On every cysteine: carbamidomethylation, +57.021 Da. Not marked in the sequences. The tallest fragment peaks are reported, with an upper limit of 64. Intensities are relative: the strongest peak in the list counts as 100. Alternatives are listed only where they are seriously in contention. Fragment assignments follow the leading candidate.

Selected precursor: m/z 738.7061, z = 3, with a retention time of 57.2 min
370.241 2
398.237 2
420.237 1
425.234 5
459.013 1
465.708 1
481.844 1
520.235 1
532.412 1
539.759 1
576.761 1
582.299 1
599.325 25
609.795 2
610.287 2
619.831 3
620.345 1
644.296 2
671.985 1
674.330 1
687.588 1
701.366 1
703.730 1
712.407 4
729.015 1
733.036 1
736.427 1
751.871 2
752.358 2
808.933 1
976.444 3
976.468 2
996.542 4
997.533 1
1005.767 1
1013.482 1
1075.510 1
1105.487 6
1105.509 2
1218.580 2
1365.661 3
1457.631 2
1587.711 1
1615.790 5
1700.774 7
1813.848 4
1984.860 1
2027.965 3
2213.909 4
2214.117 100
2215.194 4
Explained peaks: 599.325 -> y(5); 712.407 -> y(6); 425.234 -> y(7) 2+; 996.542 -> y(8); 619.831 -> y(10) 2+; 976.468 -> b(8); 1105.509 -> b(9); 1218.580 -> b(10); 609.795 -> b(10) 2+; 1365.661 -> b(11); 751.871 -> b(12) 2+; 1615.790 -> b(13); 582.299 -> y(5)-NH3; 674.330 -> b(11)-H2O 2+; 733.036 -> precursor-NH3 3+; 2214.117 -> precursor
Proposed peptide: ALREPYMDEIFHLPQAQR (90%)
Modifications: none; Chemical formula: C99H152N28O28S; Share of listed intensity explained: 70%; Bonds covered: 6 of 17; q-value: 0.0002

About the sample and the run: The biological material was derived from Homo sapiens. FreeStyle 293-F lysates; anti-FLAG (or streptavidin) enrichment on AssayMap Bravo; reduction, alkylation, trypsin/Lys-C digest; nanoElute C18 80 min gradient on timsTOF Pro, DDA-PASEF and DIA-PASEF; Mascot search and Skyline quantification. The sample: strain: FreeStyle 293-F; material: cells; treatment: biotinylated GCGR agonist; dose: 1 µM; time: 10 min. Digestion enzyme: trypsin.